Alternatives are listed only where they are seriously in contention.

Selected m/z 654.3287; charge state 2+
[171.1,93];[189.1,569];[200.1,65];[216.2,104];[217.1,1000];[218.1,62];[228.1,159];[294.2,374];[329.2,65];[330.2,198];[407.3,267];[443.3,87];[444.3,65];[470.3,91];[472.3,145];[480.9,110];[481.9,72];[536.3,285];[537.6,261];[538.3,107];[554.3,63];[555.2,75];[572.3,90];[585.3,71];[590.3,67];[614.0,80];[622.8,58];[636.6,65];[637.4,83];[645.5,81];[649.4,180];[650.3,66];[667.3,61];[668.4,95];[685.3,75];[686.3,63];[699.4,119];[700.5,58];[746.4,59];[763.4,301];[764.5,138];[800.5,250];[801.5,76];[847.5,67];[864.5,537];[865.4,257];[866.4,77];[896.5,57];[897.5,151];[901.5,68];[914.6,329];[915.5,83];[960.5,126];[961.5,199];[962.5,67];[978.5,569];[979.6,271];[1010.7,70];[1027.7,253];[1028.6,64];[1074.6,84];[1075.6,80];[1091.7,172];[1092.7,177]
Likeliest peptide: SELNTNLEIM[Oxidation]K
Assignment confidence: 99%
Chemical formula: C54H94N14O21S
Intensity explained: 60%
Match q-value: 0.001
Precursor neutral mass: 1306.643 Da
Ion assignments: 189.1 (a2), 200.1 (b2-NH3), 217.1 (b2), 294.2 (y2), 330.2 (b3), 407.3 (y3), 444.3 (b4), 480.9 (y8-H2O++), 536.3 (y4), 645.5 (p-H2O++), 649.4 (y5), 650.3 (y5 M+1), 746.4 (y6-NH3), 763.4 (y6), 764.5 (y6 M+1), 847.5 (y7-NH3), 864.5 (y7), 865.4 (y7 M+1), 901.5 (b8), 960.5 (y8-H2O), 961.5 (y8-NH3), 962.5 (y8-NH3 M+1), 978.5 (y8), 979.6 (y8 M+1), 1074.6 (y9-NH3), 1091.7 (y9)

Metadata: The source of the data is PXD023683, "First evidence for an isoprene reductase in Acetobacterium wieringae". Sample details: organism: enrichment culture (Acetobacterium wieringae and Comamonas sp.); material: cells; medium: H2/bicarbonate minimal medium; treatment: isoprene; time: 10 days. Cleavage enzyme: trypsin. Spectra were acquired by HCD fragmentation; the instrument was Orbitrap Fusion Lumos. MS2 resolution: low (0.5 m/z tolerance).